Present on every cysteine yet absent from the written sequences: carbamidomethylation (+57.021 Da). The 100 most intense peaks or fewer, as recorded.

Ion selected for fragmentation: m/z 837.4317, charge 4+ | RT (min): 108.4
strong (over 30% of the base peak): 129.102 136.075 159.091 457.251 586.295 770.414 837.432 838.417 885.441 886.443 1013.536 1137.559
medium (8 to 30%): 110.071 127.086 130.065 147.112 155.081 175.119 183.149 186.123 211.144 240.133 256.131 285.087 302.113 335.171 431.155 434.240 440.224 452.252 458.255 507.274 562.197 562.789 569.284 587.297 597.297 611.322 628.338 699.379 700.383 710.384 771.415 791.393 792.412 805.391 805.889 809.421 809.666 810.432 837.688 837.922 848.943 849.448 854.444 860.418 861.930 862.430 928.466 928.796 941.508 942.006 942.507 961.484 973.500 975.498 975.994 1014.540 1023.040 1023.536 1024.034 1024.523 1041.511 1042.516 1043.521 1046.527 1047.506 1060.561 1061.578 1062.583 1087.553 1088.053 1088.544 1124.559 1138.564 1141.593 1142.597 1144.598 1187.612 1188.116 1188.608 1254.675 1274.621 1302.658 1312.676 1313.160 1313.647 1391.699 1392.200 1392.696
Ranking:
#1 LPGPTVSASYSLEYGKAELEIQKDALEPGQR - 99%
Modifications: none; Molecular formula: C148H236N38O50; Precursor error: -3.5 ppm; Intensity explained: 56%; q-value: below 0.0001; Species: Mus musculus; Precursor neutral mass: 3345.698 Da; Residues the ladder does not order: L1-P2, G3-V6, S7-A8, S9-Y10, S11-L12, G15-K16, A17-E20, P28-Q30
Marked peaks:
127.086	internal PG-28
136.075	immonium Y
155.081	internal PG
175.119	y1
183.149	a2
186.123	internal GK
211.144	b2
256.131	internal GPT
440.224	y4-17
452.252	internal PGPTV
457.251	y4
458.255	y4 iso1
507.274	y9^2
562.789	y10-17^2
586.295	y5
587.297	y5 iso1
699.379	y6
700.383	y6 iso1
770.414	y7
771.415	y7 iso1
792.412	b9-18
837.432	p^4
837.688	p^4 iso1
848.943	y15^2
849.448	y15^2 iso1
885.441	y8
886.443	y8 iso1
941.508	y17^2
942.006	y17^2 iso1
942.507	y17^2 iso2
973.500	b10
1013.536	y9
1014.540	y9 iso1
1023.040	y18^2
1023.536	y18^2 iso1
1024.034	y18^2 iso2
1042.516	b11-18
1043.521	b11-18 iso1
1087.553	y19^2
1088.053	y19^2 iso1
1124.559	y10-17
1141.593	y10
1142.597	y10 iso1
1187.612	y21^2
1188.116	y21^2 iso1
1188.608	y21^2 iso2
1254.675	y11
1302.658	b13
1312.676	y23^2
1391.699	y25^2
1392.200	y25^2 iso1
1392.696	y25^2 iso2
Likely also present: WDEMNILATYHPADKDYGLMK [z=3] - y1 147.112, b2 302.113, b3 431.155, b4 562.197, y5 611.322, y7 854.444, y10 1137.559, y11 1274.621

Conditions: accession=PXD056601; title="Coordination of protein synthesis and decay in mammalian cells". Material from Mus musculus was analysed. The peptides result from digestion with trypsin. Instrument: Orbitrap Exploris 480, HCD.